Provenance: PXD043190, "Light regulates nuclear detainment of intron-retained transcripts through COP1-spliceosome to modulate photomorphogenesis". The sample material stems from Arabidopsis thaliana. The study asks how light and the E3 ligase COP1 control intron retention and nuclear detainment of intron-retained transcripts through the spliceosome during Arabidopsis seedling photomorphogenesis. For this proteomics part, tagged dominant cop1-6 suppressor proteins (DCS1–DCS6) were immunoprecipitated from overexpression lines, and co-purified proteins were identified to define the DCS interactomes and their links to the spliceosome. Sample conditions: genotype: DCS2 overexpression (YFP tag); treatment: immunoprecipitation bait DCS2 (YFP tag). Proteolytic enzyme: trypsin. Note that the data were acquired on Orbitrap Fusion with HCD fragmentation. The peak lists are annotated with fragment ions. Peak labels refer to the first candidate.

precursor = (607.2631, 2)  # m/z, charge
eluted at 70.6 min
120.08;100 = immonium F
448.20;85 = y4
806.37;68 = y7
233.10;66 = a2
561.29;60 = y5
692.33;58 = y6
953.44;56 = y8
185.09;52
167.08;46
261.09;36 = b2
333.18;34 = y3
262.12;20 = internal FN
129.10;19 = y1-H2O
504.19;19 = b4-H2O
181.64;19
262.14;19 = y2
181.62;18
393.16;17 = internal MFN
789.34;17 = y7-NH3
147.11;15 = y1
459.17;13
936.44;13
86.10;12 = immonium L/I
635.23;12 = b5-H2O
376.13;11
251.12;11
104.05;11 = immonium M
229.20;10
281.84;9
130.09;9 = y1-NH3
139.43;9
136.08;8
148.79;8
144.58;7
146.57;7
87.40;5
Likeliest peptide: EMFNMIDADK
How sure: very high, 99%
Elemental formula: C51H80N12O18S2
Theoretical neutral mass: 1212.5155 Da
Matched intensity: 75%
Bonds covered: 8 of 9
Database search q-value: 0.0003
Precursor neutral mass: 1212.512 Da
Order not shown by the fragments: E1-M2